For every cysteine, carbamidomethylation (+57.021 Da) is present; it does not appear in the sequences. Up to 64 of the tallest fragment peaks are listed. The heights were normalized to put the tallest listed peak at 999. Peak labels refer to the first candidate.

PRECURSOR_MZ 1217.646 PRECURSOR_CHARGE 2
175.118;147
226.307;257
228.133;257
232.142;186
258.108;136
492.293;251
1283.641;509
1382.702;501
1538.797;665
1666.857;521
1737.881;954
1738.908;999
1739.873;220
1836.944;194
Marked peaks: 1737.88 y16, 1538.80 y14, 1666.86 y15, 1283.64 y11, 1382.70 y12, 228.13 b2, 492.29 y4, 1836.94 y17, 232.14 y2, 175.12 y1, 258.11 internal GEA
Sequence: INIGEAVAQGVVNNETLGYFIGR
Confidence: 0.90
Calculated monoisotopic mass: 2433.2652 Da
Bonds covered: 10 of 22
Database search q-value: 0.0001
From protein: glycine--tRNA ligase (A0A3Q7FU99)
Position in protein: 284-306
Neutral mass: 2433.277 Da
Order not shown by the fragments: I1-N2, I3-A6, G10-V11, N13-Y19, F20-I21

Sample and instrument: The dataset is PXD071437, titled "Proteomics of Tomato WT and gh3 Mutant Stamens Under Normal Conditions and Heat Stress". Source organism: Solanum lycopersicum. Recorded for this sample: strain: Micro-Tom; material: stamens from 10 mm floral buds. The enzyme used for digestion was trypsin. The mass spectrometer used for acquisition was Q Exactive.